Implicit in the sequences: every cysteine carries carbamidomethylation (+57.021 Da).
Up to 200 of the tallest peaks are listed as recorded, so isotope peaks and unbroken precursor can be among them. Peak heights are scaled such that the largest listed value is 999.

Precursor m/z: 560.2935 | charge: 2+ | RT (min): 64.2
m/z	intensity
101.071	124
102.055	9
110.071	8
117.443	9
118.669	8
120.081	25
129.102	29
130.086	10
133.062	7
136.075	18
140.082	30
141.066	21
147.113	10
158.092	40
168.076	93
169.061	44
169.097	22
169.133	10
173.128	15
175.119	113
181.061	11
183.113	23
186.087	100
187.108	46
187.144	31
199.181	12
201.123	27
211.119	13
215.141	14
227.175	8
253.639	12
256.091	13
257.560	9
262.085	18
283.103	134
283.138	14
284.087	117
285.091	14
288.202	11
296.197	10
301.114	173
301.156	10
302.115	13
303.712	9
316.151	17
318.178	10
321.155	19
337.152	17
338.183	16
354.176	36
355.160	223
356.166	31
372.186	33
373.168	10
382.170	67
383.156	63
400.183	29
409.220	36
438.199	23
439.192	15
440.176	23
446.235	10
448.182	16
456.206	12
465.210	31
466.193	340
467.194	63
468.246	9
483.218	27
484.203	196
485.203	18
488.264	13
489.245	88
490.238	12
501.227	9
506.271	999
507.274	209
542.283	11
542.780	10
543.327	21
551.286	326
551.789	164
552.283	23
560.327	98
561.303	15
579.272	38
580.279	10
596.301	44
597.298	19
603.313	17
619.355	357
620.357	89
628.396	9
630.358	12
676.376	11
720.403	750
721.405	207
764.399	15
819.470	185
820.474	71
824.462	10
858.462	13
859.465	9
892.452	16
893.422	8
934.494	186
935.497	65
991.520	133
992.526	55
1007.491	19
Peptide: QGDVTLPAYR
Conf.: confident
Runners-up: none found
Modified residues: none
Molecular formula: C49H78N14O16
Assignments: 101.071 is a1, 136.075 is Imm-Y, 158.092 is a2, 168.076 is b2-H2O, 169.061 is b2-NH3, 169.097 is int. PA, 173.128 is int. VT-CO, 175.119 is y1, 183.113 is int. VT-H2O, 186.087 is b2, 187.144 is int. TL-CO, 201.123 is int. VT, 215.141 is int. TL, 283.103 is b3-H2O, 284.087 is b3-NH3, 285.091 is b3-NH3 13C, 301.114 is b3, 302.115 is b3 13C, 316.151 is int. DVT, 321.155 is y2-NH3, 338.183 is y2, 372.186 is a4, 373.168 is int. GDVT, 382.170 is b4-H2O, 383.156 is b4-NH3, 400.183 is b4, 409.220 is y3, 483.218 is b5-H2O, 484.203 is b5-NH3, 485.203 is b5-NH3 13C, 488.264 is y4-H2O, 489.245 is y4-NH3, 501.227 is b5, 506.271 is y4, 507.274 is y4 13C, 551.286 is parent-H2O^2, 551.789 is parent-H2O^2 13C, 596.301 is b6-H2O, 619.355 is y5, 620.357 is y5 13C, 720.403 is y6, 721.405 is y6 13C, 764.399 is b8-H2O, 819.470 is y7, 820.474 is y7 13C, 934.494 is y8, 935.497 is y8 13C, 991.520 is y9, 992.526 is y9 13C

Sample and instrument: Protease: trypsin. MS/MS on Orbitrap Exploris 480, fragmentation by HCD.